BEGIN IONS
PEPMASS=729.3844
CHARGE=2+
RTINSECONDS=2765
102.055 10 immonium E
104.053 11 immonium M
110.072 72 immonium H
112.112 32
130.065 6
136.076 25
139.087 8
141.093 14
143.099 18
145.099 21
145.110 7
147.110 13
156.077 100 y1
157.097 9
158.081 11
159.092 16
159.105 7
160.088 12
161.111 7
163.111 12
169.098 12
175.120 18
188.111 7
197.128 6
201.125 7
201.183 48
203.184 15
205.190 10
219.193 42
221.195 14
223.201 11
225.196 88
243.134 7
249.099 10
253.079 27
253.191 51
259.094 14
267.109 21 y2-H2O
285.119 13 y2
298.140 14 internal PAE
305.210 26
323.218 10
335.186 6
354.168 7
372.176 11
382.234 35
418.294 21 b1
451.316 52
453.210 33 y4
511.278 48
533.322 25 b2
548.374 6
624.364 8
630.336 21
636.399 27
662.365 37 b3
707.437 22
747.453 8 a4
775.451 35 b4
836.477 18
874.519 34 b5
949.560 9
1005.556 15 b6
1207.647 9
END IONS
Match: (itraq8)-LDEIVMPAEH, firm, 99%
Calculated monoisotopic mass: 1456.7539 Da
Matched intensity: 33%
Cleavages seen: 8 of 9
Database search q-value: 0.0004
Protein match: Golgi-specific brefeldin A-resistance guanine nucleotide exchange factor 1 (C7M84_003735, A0A423TMF9)
Taxon: Penaeus vannamei
Observed mass: 1456.754 Da
Specificity: one end was not made by the enzyme

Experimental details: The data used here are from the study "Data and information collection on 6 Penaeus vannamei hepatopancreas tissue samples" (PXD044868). Species: Penaeus vannamei. Peptides were produced with trypsin as the protease. Instrument used: Q Exactive HF.